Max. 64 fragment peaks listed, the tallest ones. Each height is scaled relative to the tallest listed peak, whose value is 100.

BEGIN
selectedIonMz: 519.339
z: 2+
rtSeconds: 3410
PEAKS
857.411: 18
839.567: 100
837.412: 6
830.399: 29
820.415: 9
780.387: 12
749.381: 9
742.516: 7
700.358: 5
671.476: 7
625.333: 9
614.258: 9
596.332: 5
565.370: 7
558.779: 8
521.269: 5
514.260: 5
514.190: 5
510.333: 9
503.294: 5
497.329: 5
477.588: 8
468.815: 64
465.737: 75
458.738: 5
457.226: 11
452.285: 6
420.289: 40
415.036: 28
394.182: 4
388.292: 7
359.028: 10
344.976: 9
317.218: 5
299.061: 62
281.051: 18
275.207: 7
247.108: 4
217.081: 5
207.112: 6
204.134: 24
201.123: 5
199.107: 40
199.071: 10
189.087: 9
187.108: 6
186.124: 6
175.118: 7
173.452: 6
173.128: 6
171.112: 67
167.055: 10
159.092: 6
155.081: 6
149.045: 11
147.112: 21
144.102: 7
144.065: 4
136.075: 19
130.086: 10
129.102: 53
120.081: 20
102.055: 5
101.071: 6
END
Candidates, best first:
* TPPAAVLIKK | 0.70
* TPPAAVLLKK | 0.30
Leucine and isoleucine cannot be told apart here.
Neutral mass: 1036.663 Da
Fragment assignments for the first candidate:
839.567	y8
171.112	a2
468.815	y9++
129.102	y1-H2O
199.107	b2
420.289	y8++
147.112	y1
130.086	y1-NH3
510.333	parent-H2O++
742.516	y7
388.292	y3
671.476	y6
565.370	internal PAAVLI
275.207	y2
452.285	internal PAAVL

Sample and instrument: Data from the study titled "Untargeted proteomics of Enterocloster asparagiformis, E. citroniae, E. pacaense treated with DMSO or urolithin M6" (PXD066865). The sample: material: cell lysate; treatment: vehicle (DMSO); time: 4 h. Proteins were proteolysed with trypsin. The measurements were made on Orbitrap Fusion.